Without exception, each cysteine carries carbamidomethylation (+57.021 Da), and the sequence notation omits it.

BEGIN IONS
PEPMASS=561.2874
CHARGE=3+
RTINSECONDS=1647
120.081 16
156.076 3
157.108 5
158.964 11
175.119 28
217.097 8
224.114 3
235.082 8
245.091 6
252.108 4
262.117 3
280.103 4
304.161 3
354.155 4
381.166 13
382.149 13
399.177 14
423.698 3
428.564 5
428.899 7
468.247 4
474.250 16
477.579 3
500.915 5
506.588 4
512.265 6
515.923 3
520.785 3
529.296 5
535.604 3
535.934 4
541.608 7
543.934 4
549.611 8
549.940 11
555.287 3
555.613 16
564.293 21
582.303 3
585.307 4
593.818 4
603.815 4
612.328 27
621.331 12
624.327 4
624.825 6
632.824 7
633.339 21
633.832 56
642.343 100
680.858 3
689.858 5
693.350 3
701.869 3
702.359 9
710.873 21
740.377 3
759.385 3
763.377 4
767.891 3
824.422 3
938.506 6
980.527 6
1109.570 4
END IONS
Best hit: FNHPEQARLERER
ID confidence: 99%
Runners-up: nothing close
Elemental formula: C71H112N26O22
Share of listed intensity explained: 64%
Cleavages seen: 7 of 12
From protein: Kinesin-like protein KIF1C (KIF1C, O43896)
Protein positions: 597-609
Species: Homo sapiens
Residues whose order the peaks leave open: Q6-R11
Peak identities: y10^2 at 642.343, y10-NH3^2 at 633.832, y1 at 175.119, y10-H2O^2 at 633.339, y11^2 at 710.873, Imm-F at 120.081, precursor-NH3^3 at 555.613, y11^3 at 474.250, b3 at 399.177, b3-NH3 at 382.149, b3-H2O at 381.166, y11-NH3^2 at 702.359, y10^3 M+1 at 428.899, y12^3 at 512.265, b2-NH3 at 245.091, y8^2 at 529.296, y10^3 at 428.564, y1-H2O at 157.108, y9^2 at 593.818, internal-NH at 252.108, y9-NH3^2 at 585.307, b2 at 262.117, y12-NH3^2 at 759.385, y11-H2O^2 at 701.869, internal-NH-CO at 224.114, precursor-H2O^3 at 555.287, y8-NH3^2 at 520.785, y2 at 304.161, y12^2 at 767.891

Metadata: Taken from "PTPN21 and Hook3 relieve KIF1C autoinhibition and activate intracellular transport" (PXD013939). The sample was prepared from Homo sapiens. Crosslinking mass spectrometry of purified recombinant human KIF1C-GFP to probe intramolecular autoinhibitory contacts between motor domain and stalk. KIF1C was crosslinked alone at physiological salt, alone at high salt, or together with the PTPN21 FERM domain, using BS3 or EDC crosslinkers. Experimental condition: material: purified recombinant KIF1C-GFP; treatment: none (KIF1C alone); salt: 150 mM NaCl. Digestion protease: trypsin. The mass spectrometer used for acquisition was Orbitrap Fusion.